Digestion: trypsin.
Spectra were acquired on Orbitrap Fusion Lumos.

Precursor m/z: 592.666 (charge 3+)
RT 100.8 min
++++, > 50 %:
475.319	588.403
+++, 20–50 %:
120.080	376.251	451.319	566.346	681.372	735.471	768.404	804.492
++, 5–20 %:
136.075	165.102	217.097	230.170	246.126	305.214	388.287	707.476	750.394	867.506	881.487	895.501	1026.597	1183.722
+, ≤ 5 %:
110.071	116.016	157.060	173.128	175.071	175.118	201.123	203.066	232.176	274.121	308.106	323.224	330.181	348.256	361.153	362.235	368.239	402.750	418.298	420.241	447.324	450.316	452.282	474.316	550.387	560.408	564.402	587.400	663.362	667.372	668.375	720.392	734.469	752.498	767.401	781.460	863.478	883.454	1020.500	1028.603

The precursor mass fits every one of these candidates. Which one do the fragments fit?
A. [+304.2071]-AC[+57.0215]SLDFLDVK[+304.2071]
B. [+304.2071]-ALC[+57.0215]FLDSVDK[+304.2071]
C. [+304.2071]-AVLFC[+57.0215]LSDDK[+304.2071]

Selected: C, [+304.2071]-AVLFC[+57.0215]LSDDK[+304.2071].

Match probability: 0.99
Assignments: 120.080 -> imm(F), 173.128 -> LS-CO internal, 175.071 -> SD-CO internal, 201.123 -> LS internal, 203.066 -> SD internal, 246.126 -> C[+57.0215]L-CO internal, 274.121 -> C[+57.0215]L internal, 305.214 -> intact tag, 308.106 -> FC[+57.0215] internal, 348.256 -> a1, 361.153 -> C[+57.0215]LS internal, 376.251 -> b1, 447.324 -> a2, 451.319 -> y1, 475.319 -> b2, 560.408 -> a3, 566.346 -> y2, 588.403 -> b3, 663.362 -> y3-H2O, 681.372 -> y3, 707.476 -> a4, 735.471 -> b4, 750.394 -> y4-H2O, 768.404 -> y4, 863.478 -> y5-H2O, 867.506 -> a5, 881.487 -> y5, 895.501 -> b5